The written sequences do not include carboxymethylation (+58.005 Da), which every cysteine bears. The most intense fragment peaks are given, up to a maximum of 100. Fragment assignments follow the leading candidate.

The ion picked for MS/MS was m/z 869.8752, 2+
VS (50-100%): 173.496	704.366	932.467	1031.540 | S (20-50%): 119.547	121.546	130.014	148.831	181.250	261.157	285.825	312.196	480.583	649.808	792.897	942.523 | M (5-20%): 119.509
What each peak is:
ion	m/z
y2+	261.16
y6+	704.37
y8+	932.47
y9+	1031.54
Peptide call: CSDNTEVEVSNLENK, probable, 90%
Mods: only the fixed ones; Chemical formula: C68H111N19O32S; Matched intensity: 40%; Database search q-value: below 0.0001; Protein: Anillin (ANLN, Q9NQW6); Protein positions: 71-85

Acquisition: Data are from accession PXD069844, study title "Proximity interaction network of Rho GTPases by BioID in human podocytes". The sample was prepared from Homo sapiens. Protease: trypsin. Mass spectrometer used: Orbitrap Fusion.